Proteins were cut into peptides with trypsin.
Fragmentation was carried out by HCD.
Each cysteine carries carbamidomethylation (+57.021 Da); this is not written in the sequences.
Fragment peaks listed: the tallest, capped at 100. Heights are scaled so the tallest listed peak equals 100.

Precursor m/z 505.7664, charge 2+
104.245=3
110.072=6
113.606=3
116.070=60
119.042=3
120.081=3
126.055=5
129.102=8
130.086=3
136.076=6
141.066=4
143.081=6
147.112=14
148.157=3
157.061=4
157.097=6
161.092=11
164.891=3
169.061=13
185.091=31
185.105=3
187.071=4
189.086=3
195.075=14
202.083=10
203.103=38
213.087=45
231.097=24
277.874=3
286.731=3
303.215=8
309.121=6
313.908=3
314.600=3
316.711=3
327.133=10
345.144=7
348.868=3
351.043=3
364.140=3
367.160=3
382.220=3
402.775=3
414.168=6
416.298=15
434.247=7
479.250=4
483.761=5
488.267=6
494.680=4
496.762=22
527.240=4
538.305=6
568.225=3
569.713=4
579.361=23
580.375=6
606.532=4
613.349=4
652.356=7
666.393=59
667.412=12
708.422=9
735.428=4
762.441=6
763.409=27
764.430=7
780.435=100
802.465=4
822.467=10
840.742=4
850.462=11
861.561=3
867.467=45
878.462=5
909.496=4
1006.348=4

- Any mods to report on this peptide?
  Yes, modified as follows: acetylation on the N-terminus.

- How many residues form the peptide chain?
  The peptide has 8 residues.

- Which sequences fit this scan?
  1. (ac)-TSNSYLRK: 99%

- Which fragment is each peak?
  - a1+, 116.070
- y1-H2O+, 129.102
- y1-NH3+, 130.086
- imm Y, 136.076
- y1+, 147.112
- internal SN, 202.083
- a2+, 203.103
- b2-H2O+, 213.087
- b2+, 231.097
- y2+, 303.215
- b3-H2O+, 327.133
- b3+, 345.144
- y3+, 416.298
- prec-H2O++, 496.762
- y4+, 579.361
- y5+, 666.393
- y6-NH3+, 763.409
- y6+, 780.435
- y7+, 867.467

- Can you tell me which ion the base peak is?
  The signal at m/z 780.435 is annotated y6+: the last 6 residues (NSYLRK), charge 1+.